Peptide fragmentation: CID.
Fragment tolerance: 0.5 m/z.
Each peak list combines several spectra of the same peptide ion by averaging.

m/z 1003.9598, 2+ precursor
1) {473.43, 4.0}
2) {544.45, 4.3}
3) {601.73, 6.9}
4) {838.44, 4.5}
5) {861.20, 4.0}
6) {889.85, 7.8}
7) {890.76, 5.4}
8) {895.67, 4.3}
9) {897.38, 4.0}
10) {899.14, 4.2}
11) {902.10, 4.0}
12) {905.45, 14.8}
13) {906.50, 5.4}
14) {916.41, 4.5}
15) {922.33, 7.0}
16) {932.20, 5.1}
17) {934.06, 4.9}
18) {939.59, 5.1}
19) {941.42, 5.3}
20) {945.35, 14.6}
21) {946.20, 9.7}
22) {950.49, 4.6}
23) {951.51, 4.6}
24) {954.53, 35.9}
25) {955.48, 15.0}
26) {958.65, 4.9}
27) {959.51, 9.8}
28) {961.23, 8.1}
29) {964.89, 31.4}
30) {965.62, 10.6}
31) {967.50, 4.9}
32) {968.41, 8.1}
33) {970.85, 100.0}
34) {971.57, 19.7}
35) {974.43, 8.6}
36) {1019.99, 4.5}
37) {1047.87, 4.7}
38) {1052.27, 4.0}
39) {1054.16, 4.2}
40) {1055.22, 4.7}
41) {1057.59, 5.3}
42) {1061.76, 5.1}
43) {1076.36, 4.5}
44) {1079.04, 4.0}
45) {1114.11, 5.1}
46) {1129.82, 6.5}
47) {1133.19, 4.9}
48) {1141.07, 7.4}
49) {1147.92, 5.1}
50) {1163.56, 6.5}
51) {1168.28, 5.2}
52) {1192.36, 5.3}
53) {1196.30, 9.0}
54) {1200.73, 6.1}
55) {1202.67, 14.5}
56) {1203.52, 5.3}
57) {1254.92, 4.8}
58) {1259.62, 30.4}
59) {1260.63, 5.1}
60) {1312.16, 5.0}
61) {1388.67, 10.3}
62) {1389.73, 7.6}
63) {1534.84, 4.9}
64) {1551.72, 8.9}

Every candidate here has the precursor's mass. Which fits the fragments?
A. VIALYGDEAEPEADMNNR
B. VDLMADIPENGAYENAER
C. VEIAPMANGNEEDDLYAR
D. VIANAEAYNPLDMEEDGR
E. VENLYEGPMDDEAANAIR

Option: E; peptide: VENLYEGPMDDEAANAIR.

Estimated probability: 99%
Fragment ions: 473.43 [y_4], 544.45 [y_5], 954.53 [y_17++], 974.43 [y_9], 1202.67 [y_11], 1203.52 [y_11 13C], 1259.62 [y_12], 1260.63 [y_12 13C], 1388.67 [y_13], 1389.73 [y_13 13C], 1551.72 [y_14]